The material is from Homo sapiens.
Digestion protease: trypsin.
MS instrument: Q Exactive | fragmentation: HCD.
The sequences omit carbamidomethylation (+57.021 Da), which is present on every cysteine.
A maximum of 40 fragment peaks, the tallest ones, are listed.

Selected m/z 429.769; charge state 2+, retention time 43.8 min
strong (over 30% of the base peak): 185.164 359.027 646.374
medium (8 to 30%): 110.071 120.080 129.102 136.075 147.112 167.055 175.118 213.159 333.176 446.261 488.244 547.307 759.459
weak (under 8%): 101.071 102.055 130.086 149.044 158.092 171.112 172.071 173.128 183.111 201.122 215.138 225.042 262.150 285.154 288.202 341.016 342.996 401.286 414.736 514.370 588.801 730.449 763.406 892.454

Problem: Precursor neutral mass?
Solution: 857.523 Da; that is (m/z − 1.00728) times 2.

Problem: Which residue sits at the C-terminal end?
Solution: Lysine, symbol K.

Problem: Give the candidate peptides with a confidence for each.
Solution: VLVTLGEK
Assignment confidence: 0.99
Other candidates: none close

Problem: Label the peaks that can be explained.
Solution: 102.055 (E immonium) | 129.102 (y1-H2O) | 130.086 (y1-NH3) | 147.112 (y1) | 185.164 (a2) | 213.159 (b2) | 333.176 (y3) | 446.261 (y4) | 547.307 (y5) | 646.374 (y6) | 759.459 (y7)